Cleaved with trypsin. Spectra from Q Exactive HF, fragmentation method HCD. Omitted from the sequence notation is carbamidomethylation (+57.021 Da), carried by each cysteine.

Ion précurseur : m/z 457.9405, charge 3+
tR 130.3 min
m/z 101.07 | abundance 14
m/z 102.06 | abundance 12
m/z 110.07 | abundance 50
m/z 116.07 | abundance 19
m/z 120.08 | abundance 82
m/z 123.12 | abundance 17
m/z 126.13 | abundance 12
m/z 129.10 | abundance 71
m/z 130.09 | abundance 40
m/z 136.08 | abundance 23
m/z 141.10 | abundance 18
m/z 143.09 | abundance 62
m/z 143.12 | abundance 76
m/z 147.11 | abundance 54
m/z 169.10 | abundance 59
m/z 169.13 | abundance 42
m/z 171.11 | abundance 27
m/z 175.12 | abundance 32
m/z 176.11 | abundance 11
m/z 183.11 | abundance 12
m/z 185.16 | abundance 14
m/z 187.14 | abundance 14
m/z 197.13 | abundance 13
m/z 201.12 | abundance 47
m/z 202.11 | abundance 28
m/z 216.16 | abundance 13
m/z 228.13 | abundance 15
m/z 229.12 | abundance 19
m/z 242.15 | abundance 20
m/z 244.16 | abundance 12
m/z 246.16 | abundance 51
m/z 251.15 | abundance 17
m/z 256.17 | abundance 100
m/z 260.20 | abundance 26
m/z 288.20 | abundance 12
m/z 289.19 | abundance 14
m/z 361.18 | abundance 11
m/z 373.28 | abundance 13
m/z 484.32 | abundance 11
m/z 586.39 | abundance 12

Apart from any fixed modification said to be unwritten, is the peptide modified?
Yes. To be listed: oxidation on M5.

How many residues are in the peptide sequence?
It contains 12 residues.

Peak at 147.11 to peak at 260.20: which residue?
Observed 113.09, residue mass 113.08, matched to leucine or isoleucine (L/I).

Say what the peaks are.
y1 147.11; y2 260.20; y3 373.28; y3^2 187.14; y4^2 244.16; y5 586.39; b2 171.11; y1-18 129.10; y1-17 130.09; a2 143.12; Imm-Q 101.07

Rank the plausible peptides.
AVINM[+15.9949]LQVNILK
Conf.: 99%